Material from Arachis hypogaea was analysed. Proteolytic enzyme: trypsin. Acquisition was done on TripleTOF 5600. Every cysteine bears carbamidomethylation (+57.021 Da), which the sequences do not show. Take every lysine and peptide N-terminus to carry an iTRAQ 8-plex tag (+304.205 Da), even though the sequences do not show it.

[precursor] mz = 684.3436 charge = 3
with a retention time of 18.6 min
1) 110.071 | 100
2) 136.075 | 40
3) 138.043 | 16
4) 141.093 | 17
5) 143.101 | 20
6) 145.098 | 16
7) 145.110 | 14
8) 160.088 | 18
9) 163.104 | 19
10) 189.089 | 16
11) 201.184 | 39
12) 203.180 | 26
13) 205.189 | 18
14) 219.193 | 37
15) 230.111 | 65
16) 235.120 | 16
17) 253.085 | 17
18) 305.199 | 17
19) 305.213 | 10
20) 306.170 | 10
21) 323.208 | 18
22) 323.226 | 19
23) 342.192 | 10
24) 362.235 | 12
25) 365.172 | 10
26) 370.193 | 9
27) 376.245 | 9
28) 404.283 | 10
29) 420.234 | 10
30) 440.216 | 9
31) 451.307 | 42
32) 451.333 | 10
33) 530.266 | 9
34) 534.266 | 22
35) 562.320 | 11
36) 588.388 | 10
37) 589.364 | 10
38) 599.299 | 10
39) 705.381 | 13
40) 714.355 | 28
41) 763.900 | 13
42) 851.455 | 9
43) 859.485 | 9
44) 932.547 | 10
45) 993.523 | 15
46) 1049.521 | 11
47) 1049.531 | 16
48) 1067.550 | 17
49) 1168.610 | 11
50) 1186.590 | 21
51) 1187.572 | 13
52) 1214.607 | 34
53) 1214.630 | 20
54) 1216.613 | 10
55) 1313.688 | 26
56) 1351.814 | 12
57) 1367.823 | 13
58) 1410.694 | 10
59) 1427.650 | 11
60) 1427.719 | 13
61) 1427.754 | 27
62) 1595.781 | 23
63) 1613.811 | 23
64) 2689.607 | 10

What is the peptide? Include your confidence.
DREFAGSFVNVSHAPN
Match confidence: 99%

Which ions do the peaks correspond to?
110.071 immonium H
230.111 y2
305.213 tag ion
420.234 b1
534.266 b7^2
599.299 b8-17^2
705.381 b3
714.355 b10^2
763.900 b11^2
1049.531 b7-18
1067.550 b7
1214.607 b8
1313.688 b9
1410.694 b10-17
1427.719 b10
1595.781 b12-18
1613.811 b12

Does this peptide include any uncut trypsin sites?
Yes: after R2 (1 in all).

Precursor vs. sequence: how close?
Against the calculated m/z of 684.3464, the error is -4.2 ppm.

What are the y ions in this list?
y2.